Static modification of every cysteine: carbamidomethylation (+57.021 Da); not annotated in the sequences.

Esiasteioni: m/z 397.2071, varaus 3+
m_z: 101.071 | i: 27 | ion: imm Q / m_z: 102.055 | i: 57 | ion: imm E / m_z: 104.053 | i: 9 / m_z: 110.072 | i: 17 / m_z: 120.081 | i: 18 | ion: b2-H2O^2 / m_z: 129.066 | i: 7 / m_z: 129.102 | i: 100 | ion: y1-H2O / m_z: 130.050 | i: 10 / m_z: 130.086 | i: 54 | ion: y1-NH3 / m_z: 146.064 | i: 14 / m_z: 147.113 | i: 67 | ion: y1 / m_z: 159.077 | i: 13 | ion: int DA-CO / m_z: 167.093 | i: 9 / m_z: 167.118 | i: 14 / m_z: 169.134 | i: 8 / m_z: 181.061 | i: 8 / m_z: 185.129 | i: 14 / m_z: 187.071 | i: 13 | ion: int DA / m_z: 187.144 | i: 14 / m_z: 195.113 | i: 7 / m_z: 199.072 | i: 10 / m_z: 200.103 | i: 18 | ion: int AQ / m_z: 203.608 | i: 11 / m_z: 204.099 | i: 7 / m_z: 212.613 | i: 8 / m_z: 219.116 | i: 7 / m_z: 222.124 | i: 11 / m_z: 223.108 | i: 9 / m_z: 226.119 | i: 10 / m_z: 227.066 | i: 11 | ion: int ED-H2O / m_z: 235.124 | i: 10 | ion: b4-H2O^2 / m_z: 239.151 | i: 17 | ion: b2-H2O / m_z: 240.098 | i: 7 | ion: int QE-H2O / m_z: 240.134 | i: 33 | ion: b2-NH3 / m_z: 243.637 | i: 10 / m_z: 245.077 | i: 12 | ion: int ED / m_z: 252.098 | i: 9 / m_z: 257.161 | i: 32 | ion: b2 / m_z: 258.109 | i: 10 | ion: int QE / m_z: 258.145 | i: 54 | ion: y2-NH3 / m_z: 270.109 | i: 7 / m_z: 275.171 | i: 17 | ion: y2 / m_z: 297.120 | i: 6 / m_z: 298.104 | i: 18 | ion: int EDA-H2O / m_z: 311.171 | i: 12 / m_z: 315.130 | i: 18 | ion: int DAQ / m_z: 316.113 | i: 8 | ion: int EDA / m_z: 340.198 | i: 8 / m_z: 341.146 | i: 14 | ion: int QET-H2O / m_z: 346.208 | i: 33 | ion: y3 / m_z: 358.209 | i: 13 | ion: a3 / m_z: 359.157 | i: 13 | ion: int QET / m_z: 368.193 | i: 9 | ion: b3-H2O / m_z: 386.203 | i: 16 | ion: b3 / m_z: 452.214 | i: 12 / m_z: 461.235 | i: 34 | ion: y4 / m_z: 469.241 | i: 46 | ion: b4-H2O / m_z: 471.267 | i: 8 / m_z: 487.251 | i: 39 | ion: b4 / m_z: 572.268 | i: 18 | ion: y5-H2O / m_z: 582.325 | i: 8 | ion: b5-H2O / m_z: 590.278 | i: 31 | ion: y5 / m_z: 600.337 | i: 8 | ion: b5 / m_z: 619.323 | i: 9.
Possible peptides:
* KQETIEDAQK, 0.99
Modifications: none
Chemical formula: C49H84N14O20
Monoisotopic mass: 1188.5986 Da
Precursor mass error: +0.7 ppm
Matched intensity: 76%
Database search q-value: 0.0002
Protein match: Caspase-8 (Casp8, O89110)
Position in protein: 34-43
Stretches of unproven order: K1-Q2

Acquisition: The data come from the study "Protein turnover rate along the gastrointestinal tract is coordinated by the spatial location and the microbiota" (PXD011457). The sample was obtained from Mus musculus. Recorded for this sample: treatment: germ-free. The peptides come from proteins digested with trypsin. Fragmentation used: HCD.